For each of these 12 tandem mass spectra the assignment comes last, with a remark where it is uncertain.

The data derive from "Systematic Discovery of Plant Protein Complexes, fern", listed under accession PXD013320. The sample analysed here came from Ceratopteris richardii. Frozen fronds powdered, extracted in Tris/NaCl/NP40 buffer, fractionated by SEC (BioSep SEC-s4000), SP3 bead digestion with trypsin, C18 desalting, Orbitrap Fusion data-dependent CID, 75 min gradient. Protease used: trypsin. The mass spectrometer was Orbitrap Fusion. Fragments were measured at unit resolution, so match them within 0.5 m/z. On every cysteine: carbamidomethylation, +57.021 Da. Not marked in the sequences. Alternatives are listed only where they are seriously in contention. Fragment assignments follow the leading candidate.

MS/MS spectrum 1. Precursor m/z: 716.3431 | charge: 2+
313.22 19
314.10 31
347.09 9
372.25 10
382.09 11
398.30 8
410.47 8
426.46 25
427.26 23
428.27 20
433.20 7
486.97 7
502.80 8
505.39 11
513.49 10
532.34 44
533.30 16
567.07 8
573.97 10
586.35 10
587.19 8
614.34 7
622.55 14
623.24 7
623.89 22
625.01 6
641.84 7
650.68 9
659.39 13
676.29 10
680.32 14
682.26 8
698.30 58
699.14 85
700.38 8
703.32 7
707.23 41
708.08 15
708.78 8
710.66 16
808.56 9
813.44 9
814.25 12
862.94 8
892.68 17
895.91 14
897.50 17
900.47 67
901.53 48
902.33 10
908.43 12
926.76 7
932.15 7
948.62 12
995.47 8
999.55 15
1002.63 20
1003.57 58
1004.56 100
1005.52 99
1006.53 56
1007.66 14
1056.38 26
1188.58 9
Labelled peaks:
433.20 b4
532.34 b5
533.30 b5 13C
707.23 precursor-H2O²⁺
813.44 y7
900.47 y8
901.53 y8 13C
948.62 b9-H2O
999.55 y9
1056.38 y10
Proposed sequence: DFLGVSPYSFDGK
Probability: 90%
Not ruled out: nothing close
Molecular formula: C67H94N14O21
Measured neutral mass: 1430.672 Da

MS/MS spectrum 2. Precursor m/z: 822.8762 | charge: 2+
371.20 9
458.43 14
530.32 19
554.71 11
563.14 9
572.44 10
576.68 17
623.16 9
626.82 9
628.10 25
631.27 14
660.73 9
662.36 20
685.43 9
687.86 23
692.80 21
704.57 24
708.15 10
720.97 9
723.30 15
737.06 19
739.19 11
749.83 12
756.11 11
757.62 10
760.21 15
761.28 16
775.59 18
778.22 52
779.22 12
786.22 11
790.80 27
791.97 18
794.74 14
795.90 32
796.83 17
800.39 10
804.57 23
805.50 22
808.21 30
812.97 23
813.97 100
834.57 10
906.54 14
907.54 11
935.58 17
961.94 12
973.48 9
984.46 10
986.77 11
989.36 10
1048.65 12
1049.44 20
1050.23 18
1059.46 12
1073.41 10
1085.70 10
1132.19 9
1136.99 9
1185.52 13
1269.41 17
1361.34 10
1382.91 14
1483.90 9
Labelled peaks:
458.43 y4
572.44 y5
720.97 y13²⁺
813.97 precursor-H2O²⁺
834.57 y7
935.58 y8
1049.44 y9
1073.41 b10
1269.41 y11
Proposed sequence: FGNGGYNTM[+15.9949]DNGLLR
Probability: 99%
Not ruled out: nothing close
Molecular formula: C69H105N21O24S
Measured neutral mass: 1643.738 Da

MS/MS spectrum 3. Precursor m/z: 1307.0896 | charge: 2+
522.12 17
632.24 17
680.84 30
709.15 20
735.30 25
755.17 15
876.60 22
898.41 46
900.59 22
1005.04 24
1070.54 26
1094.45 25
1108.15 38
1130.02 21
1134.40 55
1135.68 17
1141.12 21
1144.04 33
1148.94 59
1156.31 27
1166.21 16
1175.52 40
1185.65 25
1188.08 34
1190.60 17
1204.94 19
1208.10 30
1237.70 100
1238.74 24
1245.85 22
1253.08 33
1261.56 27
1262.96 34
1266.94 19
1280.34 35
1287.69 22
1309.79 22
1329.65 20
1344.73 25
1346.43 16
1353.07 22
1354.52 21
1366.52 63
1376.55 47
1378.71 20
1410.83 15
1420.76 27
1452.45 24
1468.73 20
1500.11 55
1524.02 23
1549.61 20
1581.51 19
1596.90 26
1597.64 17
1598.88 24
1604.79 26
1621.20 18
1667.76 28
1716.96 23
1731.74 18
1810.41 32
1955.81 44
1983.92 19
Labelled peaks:
735.30 y6
755.17 b7
898.41 y7
1237.70 y10
1238.74 y10 13C
1261.56 b11
1376.55 b12
1596.90 y13
1955.81 y16
Proposed sequence: APM[+15.9949]IDNPDFEDDPEIYVFDNLK
Probability: 90%
Not ruled out: nothing close
Molecular formula: C117H169N25O41S
Measured neutral mass: 2612.165 Da

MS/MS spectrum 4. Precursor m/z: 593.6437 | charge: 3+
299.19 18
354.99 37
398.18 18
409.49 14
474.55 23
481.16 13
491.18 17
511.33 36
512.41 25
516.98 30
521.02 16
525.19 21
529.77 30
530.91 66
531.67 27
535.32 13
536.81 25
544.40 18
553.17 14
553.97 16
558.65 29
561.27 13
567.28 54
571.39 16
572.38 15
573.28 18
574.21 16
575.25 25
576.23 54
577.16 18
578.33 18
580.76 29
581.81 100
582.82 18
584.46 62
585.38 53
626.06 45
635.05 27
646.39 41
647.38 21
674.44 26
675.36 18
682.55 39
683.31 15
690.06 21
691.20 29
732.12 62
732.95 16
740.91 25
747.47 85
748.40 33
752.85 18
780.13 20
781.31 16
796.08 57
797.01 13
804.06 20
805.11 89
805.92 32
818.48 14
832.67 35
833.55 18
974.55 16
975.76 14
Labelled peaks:
299.19 b3
398.18 b4
511.33 b5
516.98 b10²⁺
567.28 b11²⁺
571.39 y5-H2O
635.05 y12²⁺
646.39 y6
647.38 y6 13C
674.44 b6
740.91 y14²⁺
747.47 y7
748.40 y7 13C
805.11 y15²⁺
818.48 y8
Proposed sequence: GIQVLYDTAATGVDLDK
Probability: 99%
Not ruled out: nothing close
Molecular formula: C78H127N19O28
Measured neutral mass: 1777.909 Da

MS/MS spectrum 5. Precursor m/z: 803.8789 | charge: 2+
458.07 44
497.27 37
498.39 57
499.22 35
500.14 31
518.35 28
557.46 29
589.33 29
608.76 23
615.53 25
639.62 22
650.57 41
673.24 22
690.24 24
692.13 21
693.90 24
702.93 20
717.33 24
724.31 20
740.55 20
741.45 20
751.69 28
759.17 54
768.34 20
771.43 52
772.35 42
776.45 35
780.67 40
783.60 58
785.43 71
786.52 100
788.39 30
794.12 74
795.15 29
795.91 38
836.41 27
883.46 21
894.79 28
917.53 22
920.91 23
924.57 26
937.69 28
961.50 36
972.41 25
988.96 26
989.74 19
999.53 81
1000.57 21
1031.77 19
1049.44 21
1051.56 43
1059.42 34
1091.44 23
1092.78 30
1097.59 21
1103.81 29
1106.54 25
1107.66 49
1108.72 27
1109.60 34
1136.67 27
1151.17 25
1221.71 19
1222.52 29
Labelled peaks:
458.07 y4
557.46 y5
650.57 y11²⁺
693.90 y12²⁺
771.43 y7
836.41 b7
917.53 b8-H2O
999.53 y9
1000.57 y9 13C
1136.67 y10
Proposed sequence: GYSYHDIVDVAPDR
Probability: 90%
Not ruled out: nothing close
Molecular formula: C71H103N19O24
Measured neutral mass: 1605.743 Da

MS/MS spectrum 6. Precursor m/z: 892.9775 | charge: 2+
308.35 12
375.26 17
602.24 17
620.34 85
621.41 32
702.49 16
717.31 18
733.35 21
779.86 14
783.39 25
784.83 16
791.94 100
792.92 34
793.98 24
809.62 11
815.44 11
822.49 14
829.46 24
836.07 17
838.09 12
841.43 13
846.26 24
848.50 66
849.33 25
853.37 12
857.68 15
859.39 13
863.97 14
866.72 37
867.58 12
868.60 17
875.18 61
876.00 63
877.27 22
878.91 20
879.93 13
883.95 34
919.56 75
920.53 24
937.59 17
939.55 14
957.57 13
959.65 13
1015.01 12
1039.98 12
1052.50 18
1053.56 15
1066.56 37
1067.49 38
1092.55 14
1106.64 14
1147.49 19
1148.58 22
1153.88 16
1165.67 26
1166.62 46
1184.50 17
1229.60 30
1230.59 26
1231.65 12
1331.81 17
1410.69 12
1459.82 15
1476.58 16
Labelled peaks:
308.35 b3-H2O
620.34 y6
621.41 y6 13C
733.35 y7
779.86 y14²⁺
848.50 y8
849.33 y8 13C
883.95 precursor-H2O²⁺
919.56 y9
920.53 y9 13C
937.59 b8
1052.50 b9
1053.56 b9 13C
1066.56 y10
1165.67 b10
1229.60 y11
1230.59 y11 13C
1331.81 b12-H2O
1459.82 y13
Proposed sequence: ILVETYFADIPSAAFK
Probability: 70%
Not ruled out: ILVETYFADIPAAAYK [20%]
Measured neutral mass: 1783.940 Da

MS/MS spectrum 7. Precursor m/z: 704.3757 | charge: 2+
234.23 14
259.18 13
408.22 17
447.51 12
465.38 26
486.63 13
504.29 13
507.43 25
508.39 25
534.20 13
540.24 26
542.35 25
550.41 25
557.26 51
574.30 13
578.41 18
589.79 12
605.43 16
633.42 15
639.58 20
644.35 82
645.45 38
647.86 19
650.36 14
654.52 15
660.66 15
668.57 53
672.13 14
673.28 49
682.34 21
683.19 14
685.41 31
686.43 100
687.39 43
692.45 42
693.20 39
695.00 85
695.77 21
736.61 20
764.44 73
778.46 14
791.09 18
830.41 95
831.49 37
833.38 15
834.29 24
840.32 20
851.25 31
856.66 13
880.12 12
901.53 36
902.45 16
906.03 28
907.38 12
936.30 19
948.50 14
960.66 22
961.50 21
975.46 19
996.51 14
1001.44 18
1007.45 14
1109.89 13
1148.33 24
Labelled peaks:
408.22 b3
507.43 b4
540.24 y5-NH3
550.41 a5
557.26 y5
574.30 y10²⁺
578.41 b5
644.35 y6
645.45 y6 13C
647.86 y11²⁺
695.00 precursor-H2O²⁺
764.44 b6
830.41 y7
831.49 y7 13C
833.38 b7-H2O
851.25 b7
901.53 y8
902.45 y8 13C
948.50 b8
Proposed sequence: IFFVAWSPDVAR
Probability: 99%
Not ruled out: nothing close
Molecular formula: C69H98N16O16
Measured neutral mass: 1406.737 Da

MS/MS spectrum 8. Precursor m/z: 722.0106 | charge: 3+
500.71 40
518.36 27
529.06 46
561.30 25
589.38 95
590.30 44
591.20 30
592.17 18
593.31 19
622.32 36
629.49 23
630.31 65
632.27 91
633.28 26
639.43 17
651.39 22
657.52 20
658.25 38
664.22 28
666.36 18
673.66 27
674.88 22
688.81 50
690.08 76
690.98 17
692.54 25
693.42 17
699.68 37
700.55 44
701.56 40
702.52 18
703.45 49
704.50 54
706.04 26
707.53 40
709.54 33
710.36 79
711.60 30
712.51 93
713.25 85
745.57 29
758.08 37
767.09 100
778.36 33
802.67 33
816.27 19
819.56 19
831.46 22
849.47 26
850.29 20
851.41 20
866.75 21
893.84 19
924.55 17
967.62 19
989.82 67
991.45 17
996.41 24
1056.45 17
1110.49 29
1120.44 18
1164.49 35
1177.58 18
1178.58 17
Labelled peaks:
561.30 y4
632.27 y5
633.28 y5 13C
658.25 y12²⁺
710.36 b14²⁺
745.57 y6
767.09 b15²⁺
802.67 b16²⁺
816.27 y7
849.47 b8
989.82 y18²⁺
1164.49 b11
Proposed sequence: SVDLAEHPAEDPSAIAEEQR
Probability: 90%
Not ruled out: nothing close
Molecular formula: C90H142N26O36
Measured neutral mass: 2163.010 Da

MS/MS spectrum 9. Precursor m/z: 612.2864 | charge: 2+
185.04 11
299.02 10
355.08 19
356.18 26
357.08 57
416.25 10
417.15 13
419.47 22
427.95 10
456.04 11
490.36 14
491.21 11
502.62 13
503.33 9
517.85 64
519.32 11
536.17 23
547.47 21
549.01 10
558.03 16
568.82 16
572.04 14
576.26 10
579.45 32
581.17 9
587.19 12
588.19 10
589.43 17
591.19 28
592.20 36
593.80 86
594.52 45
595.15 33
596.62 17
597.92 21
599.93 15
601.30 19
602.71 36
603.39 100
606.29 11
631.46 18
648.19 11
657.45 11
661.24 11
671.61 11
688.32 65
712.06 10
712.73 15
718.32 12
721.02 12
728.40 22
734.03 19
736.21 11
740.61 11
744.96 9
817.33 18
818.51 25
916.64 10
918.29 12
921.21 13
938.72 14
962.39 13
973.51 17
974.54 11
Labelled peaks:
416.25 y3
536.17 b5
603.39 precursor-H2O²⁺
631.46 y5
688.32 y6
817.33 y7
921.21 b9
Proposed sequence: GDSFEGSQLQR
Probability: 99%
Not ruled out: nothing close
Molecular formula: C50H78N16O20
Measured neutral mass: 1222.558 Da

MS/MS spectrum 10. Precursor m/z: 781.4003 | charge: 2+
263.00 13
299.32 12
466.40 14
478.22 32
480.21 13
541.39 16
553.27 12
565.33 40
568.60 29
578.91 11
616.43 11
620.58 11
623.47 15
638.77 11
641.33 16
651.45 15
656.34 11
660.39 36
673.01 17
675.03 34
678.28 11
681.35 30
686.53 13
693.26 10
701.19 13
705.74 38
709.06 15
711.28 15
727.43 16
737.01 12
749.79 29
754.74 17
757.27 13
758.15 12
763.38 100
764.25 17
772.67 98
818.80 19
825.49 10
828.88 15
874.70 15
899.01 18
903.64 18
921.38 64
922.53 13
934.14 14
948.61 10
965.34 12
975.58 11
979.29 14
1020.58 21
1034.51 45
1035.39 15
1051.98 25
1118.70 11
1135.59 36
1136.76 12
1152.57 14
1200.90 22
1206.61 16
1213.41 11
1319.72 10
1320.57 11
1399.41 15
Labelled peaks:
478.22 y4
565.33 y5
623.47 b6-H2O
641.33 b6
660.39 y12²⁺
678.28 y6
772.67 precursor-H2O²⁺
921.38 y8
922.53 y8 13C
1034.51 y9
1035.39 y9 13C
1135.59 y10
1136.76 y10 13C
1206.61 y11
1319.72 y12
1320.57 y12 13C
Proposed sequence: LELATLDQISDSEK
Probability: 99%
Not ruled out: nothing close
Molecular formula: C66H112N16O27
Measured neutral mass: 1560.786 Da

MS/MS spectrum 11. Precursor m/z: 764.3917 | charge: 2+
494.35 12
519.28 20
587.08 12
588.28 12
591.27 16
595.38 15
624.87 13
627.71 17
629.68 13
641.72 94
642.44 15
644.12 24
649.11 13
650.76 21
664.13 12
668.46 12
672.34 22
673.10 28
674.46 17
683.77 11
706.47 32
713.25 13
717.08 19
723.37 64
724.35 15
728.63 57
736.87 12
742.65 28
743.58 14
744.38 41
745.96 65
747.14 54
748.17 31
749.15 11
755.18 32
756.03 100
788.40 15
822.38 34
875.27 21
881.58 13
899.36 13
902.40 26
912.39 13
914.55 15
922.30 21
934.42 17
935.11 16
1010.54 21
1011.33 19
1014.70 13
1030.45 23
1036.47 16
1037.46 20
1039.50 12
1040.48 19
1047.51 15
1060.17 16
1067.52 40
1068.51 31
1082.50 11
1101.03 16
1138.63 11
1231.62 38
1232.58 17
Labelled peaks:
672.34 y12²⁺
706.47 b7
723.37 y6
724.35 y6 13C
755.18 precursor-H2O²⁺
822.38 y7
1010.54 y9
1067.52 y10
1068.51 y10 13C
Proposed sequence: IALYGSTVETTNMK
Probability: 90%
Not ruled out: nothing close
Molecular formula: C66H110N16O23S
Measured neutral mass: 1526.769 Da

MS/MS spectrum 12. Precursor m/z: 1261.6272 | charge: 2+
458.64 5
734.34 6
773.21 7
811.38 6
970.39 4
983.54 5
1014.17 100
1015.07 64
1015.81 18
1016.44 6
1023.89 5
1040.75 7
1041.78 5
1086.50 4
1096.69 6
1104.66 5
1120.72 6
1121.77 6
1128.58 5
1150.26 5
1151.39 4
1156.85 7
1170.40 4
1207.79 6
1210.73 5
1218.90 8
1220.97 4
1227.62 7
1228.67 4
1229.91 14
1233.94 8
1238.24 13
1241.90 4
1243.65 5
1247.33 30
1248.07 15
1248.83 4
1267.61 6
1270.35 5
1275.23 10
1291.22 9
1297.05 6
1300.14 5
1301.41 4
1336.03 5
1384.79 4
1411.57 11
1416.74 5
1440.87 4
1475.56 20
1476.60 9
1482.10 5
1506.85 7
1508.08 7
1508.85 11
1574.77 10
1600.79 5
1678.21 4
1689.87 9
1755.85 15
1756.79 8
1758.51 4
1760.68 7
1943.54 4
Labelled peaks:
734.34 a7
1411.57 a14
1475.56 y13
1476.60 y13 13C
1574.77 y14
1689.87 y15
1760.68 y16
Proposed sequence: TTYVLALADVPGTHEFLLM[+15.9949]DDGK
Probability: 90%
Not ruled out: nothing close
Molecular formula: C113H176N26O37S
Measured neutral mass: 2521.240 Da